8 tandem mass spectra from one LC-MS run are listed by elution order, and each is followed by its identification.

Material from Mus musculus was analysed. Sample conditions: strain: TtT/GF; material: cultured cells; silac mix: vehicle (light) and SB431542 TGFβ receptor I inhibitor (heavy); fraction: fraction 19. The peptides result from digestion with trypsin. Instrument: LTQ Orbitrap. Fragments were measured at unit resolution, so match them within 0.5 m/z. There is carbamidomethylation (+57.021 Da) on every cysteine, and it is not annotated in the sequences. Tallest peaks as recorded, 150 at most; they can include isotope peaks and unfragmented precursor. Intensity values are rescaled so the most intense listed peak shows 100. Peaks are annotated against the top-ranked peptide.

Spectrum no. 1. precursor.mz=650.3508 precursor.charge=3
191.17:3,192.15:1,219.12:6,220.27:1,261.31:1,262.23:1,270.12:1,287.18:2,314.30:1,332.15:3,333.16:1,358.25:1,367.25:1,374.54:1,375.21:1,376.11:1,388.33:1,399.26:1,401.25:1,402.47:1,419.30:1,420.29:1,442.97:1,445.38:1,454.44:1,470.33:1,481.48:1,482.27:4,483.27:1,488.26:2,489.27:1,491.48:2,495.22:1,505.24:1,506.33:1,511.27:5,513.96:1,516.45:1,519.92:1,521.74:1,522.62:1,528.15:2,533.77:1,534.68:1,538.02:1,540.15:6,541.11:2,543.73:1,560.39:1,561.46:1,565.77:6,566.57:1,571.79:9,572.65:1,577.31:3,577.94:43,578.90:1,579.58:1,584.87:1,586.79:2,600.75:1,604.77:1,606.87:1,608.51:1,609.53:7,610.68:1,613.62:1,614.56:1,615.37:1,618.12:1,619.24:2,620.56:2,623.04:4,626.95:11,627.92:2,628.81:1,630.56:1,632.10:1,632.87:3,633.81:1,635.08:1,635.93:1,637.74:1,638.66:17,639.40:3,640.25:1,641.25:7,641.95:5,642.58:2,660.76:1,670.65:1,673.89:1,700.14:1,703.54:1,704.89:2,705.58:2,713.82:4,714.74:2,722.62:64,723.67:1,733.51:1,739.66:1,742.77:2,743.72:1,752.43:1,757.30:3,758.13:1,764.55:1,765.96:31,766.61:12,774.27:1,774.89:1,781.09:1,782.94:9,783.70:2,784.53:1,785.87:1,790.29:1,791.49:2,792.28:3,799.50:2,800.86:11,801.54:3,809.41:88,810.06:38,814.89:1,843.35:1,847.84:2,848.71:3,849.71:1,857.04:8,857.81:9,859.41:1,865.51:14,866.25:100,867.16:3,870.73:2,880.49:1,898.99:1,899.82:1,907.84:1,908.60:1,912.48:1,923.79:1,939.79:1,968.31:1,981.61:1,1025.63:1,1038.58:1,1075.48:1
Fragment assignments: 491.48 = y9^2; 609.53 = y11^2 +HV; 722.62 = y13^2 +PE; 765.96 = y14^2 +S; 809.41 = y15^2 +S; 866.25 = y16^2 +L; 577.94 = y16^3; 626.95 = y17^3 +F; 219.12 = b2 +AF; 332.15 = b3 +L; 623.04 = b11^2; 857.81 = y16-NH3^2; 571.79 = y16-H2O^3; 800.86 = y15-H2O^2 or y15-NH3^2
Likeliest peptide: AFLSSPEHVNR(+6.02)PINGNGK(+6.02) 99%
Explained intensity: 59%
Backbone bonds with an ion: 8 of 17

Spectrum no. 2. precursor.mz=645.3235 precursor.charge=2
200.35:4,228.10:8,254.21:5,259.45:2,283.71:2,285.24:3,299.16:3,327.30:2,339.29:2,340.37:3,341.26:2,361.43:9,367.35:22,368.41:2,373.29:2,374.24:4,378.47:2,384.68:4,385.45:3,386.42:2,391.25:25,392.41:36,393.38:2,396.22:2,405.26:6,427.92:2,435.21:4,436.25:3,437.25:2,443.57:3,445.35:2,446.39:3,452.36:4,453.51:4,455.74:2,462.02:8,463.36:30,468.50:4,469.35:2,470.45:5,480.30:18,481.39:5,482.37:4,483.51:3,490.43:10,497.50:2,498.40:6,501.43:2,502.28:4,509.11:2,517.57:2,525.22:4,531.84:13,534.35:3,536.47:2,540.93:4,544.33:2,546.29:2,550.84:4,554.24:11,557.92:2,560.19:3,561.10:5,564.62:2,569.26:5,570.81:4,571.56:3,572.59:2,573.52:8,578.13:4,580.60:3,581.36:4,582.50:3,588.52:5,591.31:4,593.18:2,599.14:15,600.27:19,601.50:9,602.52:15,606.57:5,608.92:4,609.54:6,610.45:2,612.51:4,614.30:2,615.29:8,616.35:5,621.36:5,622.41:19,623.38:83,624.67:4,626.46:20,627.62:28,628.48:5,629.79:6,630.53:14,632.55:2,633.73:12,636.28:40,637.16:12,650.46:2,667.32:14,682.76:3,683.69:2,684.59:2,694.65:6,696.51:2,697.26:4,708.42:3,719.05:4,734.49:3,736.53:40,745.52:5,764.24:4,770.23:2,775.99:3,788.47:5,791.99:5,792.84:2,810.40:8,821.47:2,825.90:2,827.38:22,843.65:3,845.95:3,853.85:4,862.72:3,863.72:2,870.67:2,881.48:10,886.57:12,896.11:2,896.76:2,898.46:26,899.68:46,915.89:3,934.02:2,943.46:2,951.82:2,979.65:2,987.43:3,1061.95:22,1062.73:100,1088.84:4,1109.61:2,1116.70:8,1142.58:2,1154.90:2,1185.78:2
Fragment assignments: 392.41 = y3 +PNR(+6.02); 463.36 = y4 +A; 623.38 = y5 +C; 736.53 = y6 +L; 899.68 = y7 +Y; 1062.73 = y8 +Y; 531.84 = y8^2; 228.10 = b2 +NI; 391.25 = b3 +Y; 554.24 = b4 +Y; 667.32 = b5 +L; 827.38 = b6 +C; 898.46 = b7 +A; 1109.61 = b9 +PN; 373.29 = b3-H2O; 810.40 = b6-NH3; 881.48 = b7-NH3; 636.28 = precursor-H2O^2; 393.38 = y3 iso1
Likeliest peptide: NIYYLCAPNR(+6.02) 99%
Explained intensity: 45%
Backbone bonds with an ion: 7 of 9

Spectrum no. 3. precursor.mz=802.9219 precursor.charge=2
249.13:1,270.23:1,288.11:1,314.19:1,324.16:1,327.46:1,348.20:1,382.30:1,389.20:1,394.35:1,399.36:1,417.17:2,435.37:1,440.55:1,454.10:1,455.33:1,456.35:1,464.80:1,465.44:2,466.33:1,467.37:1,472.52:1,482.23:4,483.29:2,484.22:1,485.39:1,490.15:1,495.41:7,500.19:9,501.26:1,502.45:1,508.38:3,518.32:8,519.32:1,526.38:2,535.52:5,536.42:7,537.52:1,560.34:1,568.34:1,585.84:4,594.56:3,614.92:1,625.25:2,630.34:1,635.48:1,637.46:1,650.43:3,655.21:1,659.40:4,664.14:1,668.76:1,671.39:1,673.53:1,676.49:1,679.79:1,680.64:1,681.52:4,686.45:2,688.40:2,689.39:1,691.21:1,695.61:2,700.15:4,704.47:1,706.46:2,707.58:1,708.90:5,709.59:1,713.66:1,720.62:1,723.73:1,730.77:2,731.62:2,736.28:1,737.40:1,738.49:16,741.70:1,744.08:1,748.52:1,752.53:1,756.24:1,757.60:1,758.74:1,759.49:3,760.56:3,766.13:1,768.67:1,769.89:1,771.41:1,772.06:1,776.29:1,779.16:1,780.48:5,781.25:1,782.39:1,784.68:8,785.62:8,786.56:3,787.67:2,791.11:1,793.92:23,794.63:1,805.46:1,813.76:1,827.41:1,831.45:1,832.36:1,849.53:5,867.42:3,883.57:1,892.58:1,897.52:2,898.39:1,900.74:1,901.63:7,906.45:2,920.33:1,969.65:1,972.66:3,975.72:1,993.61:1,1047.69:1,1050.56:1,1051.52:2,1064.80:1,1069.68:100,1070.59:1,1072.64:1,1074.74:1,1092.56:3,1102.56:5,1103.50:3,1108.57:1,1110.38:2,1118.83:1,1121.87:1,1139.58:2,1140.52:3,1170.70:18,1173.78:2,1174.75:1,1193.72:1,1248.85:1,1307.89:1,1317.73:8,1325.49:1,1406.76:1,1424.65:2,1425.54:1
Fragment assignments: 495.41 = y4; 594.56 = y5 +V; 681.52 = y6 +S; 738.49 = y7 +G; 901.63 = y8 +Y; 972.66 = y9 +A; 1069.68 = y10 +P; 535.52 = y10^2; 1170.70 = y11 +T; 585.84 = y11^2; 1317.73 = y12 +F; 659.40 = y12^2; 708.90 = y13^2 +V; 536.42 = b5; 867.42 = b8 +PAY; 1424.65 = b14; 650.43 = y12-H2O^2; 518.32 = b5-H2O; 686.45 = b7-H2O; 849.53 = b8-H2O; 1092.56 = b11-H2O; 508.38 = a5; 793.92 = precursor-H2O^2; 519.32 = b5-H2O iso1; 537.52 = b5 iso1; 1070.59 = y10 iso1; 1425.54 = b14 iso1
Likeliest peptide: TSVFTPAYGSVTNVR(+6.02) 99%
Explained intensity: 59%
Backbone bonds with an ion: 11 of 14

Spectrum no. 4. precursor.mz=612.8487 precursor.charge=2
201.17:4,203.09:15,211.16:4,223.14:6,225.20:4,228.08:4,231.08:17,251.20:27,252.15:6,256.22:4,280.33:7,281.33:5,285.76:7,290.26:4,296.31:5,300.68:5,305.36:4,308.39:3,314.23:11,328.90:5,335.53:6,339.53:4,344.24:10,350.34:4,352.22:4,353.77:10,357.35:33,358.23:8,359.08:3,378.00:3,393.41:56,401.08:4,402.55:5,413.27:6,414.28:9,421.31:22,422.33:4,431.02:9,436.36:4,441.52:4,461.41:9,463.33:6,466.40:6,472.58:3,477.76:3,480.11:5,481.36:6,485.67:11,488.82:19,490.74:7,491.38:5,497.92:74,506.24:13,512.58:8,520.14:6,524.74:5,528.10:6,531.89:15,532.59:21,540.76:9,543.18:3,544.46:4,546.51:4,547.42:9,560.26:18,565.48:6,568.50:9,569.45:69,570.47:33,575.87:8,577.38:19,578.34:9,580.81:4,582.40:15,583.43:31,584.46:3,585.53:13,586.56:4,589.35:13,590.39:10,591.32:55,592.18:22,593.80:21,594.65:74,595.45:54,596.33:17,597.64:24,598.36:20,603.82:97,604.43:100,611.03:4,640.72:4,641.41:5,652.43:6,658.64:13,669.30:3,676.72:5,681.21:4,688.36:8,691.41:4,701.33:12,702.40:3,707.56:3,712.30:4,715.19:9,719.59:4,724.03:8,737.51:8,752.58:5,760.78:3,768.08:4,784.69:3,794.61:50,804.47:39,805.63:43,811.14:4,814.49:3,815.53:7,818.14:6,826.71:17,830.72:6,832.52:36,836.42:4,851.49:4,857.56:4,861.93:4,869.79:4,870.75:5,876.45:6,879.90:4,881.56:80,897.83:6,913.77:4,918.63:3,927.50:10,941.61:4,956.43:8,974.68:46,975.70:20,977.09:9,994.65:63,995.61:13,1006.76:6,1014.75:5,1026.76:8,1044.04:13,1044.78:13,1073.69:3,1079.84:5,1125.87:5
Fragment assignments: 280.33 = y2 +VR(+6.02); 393.41 = y3 +I; 577.38 = y5 +AI; 737.51 = y6 +C; 794.61 = y7 +G; 881.56 = y8 +S; 994.65 = y9 +L; 497.92 = y9^2; 547.42 = y10^2 +V; 231.08 = b2 +MV; 344.24 = b3 +L; 832.52 = b8; 1044.78 = b10 +IV; 413.27 = b4-H2O; 701.33 = b7-H2O; 814.49 = b8-H2O; 927.50 = b9-H2O; 603.82 = precursor-H2O^2; 578.34 = y5 iso1; 702.40 = b7-H2O iso1; 995.61 = y9 iso1
Likeliest peptide: MVLSGCAIIVR(+6.02) 99%
Explained intensity: 29%
Backbone bonds with an ion: 9 of 10

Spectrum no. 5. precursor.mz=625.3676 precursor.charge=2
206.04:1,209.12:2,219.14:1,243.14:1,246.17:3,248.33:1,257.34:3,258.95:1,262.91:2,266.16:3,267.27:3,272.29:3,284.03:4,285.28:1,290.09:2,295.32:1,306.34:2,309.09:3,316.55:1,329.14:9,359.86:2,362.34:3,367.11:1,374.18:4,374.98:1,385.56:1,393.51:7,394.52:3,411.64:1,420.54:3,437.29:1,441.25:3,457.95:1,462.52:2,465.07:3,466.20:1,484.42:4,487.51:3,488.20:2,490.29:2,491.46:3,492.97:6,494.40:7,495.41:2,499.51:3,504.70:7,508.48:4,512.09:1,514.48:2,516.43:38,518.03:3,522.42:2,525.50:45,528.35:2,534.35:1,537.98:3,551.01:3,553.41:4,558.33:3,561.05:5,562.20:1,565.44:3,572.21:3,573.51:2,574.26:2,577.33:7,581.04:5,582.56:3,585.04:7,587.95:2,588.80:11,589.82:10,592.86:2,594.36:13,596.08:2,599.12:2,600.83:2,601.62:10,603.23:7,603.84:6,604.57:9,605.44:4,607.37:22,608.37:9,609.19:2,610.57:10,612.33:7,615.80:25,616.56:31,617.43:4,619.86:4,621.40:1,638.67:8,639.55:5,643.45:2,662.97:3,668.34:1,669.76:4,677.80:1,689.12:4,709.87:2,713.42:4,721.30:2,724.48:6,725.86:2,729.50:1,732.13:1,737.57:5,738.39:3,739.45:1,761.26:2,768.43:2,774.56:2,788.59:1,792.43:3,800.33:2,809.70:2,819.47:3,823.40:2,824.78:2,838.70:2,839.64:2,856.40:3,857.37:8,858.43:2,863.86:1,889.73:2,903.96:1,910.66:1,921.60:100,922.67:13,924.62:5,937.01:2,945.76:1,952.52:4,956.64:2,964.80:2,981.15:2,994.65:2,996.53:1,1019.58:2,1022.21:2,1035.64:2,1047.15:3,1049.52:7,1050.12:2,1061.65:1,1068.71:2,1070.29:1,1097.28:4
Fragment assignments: 266.16 = y2 +LK(+6.02); 737.57 = y6; 921.60 = y8 +PS; 329.14 = b3 +SLQ; 612.33 = b6 +PSV; 856.40 = b8 +LM; 516.43 = y9-H2O^2; 594.36 = b6-H2O; 525.50 = y4 or y9^2; 616.56 = precursor-H2O^2; 922.67 = y8 iso1
Likeliest peptide: SLQPSVLMQLK(+6.02) 99%
Explained intensity: 37%
Backbone bonds with an ion: 5 of 10

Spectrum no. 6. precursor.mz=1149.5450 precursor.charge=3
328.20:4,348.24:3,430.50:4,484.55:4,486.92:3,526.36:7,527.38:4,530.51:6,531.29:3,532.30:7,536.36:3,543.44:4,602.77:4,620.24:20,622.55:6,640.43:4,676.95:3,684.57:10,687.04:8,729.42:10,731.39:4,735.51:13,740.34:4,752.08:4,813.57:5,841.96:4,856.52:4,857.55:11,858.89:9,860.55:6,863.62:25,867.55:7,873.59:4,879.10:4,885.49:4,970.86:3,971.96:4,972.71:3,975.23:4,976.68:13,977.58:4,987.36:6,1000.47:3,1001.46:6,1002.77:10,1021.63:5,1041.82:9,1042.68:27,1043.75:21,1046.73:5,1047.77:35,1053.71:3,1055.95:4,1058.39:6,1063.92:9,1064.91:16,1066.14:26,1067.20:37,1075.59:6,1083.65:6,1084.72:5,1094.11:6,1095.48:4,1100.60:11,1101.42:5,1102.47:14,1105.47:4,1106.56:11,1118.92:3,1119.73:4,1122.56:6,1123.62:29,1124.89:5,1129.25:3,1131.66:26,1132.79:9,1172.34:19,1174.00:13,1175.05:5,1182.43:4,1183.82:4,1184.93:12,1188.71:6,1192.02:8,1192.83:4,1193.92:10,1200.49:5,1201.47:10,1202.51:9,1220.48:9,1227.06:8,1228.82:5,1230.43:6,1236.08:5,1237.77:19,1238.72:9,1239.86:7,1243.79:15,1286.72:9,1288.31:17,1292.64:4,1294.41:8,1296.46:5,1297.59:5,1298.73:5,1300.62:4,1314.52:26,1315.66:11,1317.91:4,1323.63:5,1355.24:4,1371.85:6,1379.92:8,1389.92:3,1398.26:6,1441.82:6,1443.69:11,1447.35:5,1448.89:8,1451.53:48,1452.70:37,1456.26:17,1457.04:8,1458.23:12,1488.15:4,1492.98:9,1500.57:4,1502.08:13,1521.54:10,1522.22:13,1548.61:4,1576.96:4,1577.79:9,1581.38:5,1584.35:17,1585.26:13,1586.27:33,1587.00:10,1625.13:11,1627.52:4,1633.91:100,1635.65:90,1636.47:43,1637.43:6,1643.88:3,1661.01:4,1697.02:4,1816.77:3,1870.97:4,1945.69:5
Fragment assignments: 536.36 = y4; 735.51 = y6 +QA; 863.62 = y7 +Q; 976.68 = y8 +L; 1047.77 = y9 +A; 1243.79 = y11 +PV; 687.04 = y12^2 +E; 1502.08 = y13 +E; 1002.77 = y17^2; 1067.20 = y18^2 +E; 1123.62 = y19^2 +I; 1174.00 = y20^2 +T; 1288.31 = y22^2 +DL; 1581.38 = y29^2; 543.44 = b6; 1100.60 = b12; 1201.47 = b13 +T; 1443.69 = b15 +IE; 1816.77 = b18 +EDE; 1102.47 = b21^2 +EEE; 1456.26 = b28^2; 1584.35 = b30^2 +QQ; 1633.91 = b31^2 +V; 526.36 = b6-NH3; 1625.13 = b31-H2O^2; 1286.72 = a14; 977.58 = y8 iso1; 1101.42 = b12 iso1; 1202.51 = b13 iso1
Likeliest peptide: GNNSAVGSNADLTIEEDEEEEPVALQQAQQVR(+6.02) 99%
Explained intensity: 30%
Backbone bonds with an ion: 18 of 31

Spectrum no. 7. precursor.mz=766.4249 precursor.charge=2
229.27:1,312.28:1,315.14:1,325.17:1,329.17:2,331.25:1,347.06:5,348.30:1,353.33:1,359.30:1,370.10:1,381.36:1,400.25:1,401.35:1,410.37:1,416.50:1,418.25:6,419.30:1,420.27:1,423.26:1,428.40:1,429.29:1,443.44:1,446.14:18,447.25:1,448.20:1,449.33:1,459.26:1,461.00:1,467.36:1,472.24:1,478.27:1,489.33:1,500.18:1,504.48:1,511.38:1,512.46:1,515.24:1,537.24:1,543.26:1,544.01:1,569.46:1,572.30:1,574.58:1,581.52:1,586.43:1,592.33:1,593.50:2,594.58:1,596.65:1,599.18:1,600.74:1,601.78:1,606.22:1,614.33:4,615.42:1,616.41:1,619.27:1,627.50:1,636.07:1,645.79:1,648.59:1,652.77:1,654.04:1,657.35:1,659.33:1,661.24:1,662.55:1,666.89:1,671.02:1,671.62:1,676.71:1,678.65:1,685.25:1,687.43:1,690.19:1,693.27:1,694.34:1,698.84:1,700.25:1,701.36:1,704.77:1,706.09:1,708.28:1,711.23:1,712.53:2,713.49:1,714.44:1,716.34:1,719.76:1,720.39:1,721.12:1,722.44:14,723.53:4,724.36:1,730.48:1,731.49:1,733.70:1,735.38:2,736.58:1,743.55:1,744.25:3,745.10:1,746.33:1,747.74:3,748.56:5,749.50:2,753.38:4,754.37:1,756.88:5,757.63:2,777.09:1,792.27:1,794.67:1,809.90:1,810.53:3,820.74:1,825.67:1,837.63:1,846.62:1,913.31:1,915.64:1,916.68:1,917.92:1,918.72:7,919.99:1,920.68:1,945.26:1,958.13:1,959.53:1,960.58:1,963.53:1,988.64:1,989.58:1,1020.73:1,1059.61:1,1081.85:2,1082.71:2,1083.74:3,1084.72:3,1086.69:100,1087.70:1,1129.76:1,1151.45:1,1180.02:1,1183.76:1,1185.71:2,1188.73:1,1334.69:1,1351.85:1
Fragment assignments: 722.44 = y6; 918.72 = y8 +PV; 1086.69 = y10 +PA; 593.50 = y11^2 +V; 347.06 = b3 +MSQ; 446.14 = b4 +V; 614.33 = b6 +PA; 810.53 = b8 +PV; 418.25 = a4; 757.63 = precursor-H2O^2; 447.25 = b4 iso1; 615.42 = b6 iso1; 723.53 = y6 iso1; 1087.70 = y10 iso1
Likeliest peptide: MSQVPAPVPLMSLR(+6.02) 90%
Explained intensity: 62%
Backbone bonds with an ion: 4 of 13

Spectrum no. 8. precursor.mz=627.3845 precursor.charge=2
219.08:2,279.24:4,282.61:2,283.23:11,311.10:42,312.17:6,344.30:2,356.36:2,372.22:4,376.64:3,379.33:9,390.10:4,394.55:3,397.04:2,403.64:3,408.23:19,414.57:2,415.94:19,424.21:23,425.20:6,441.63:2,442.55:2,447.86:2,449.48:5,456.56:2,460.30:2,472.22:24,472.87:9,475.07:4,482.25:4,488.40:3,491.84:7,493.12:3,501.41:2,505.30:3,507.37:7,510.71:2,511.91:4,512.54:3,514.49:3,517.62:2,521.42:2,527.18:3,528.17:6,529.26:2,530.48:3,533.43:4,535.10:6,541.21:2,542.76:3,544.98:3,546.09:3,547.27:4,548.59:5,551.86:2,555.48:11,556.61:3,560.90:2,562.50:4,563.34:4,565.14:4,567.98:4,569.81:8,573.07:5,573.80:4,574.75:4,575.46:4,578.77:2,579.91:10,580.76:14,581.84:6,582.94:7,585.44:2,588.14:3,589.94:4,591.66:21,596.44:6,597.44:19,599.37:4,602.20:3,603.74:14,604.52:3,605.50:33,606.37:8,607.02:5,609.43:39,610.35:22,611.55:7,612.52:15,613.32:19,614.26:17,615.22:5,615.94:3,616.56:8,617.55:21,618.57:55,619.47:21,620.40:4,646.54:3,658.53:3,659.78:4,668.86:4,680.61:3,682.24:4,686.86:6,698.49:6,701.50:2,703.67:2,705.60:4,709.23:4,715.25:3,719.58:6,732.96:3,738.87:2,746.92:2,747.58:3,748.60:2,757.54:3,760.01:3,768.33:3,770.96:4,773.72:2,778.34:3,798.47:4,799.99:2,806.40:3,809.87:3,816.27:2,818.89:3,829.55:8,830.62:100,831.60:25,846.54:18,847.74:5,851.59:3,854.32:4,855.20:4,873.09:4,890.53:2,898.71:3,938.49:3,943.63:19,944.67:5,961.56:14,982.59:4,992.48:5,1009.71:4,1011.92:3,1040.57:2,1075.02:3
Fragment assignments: 408.23 = y4; 830.62 = y8; 415.94 = y8^2; 943.63 = y9 +L; 472.22 = y9^2; 424.21 = b3 +FYL; 846.54 = b7; 283.23 = a2; 311.10 = b2 or y3; 618.57 = precursor-H2O^2; 425.20 = b3 iso1; 831.60 = y8 iso1; 847.74 = b7 iso1; 944.67 = y9 iso1
Likeliest peptide: FYLPILVPSAK(+6.02) 95%
Explained intensity: 33%
Backbone bonds with an ion: 3 of 10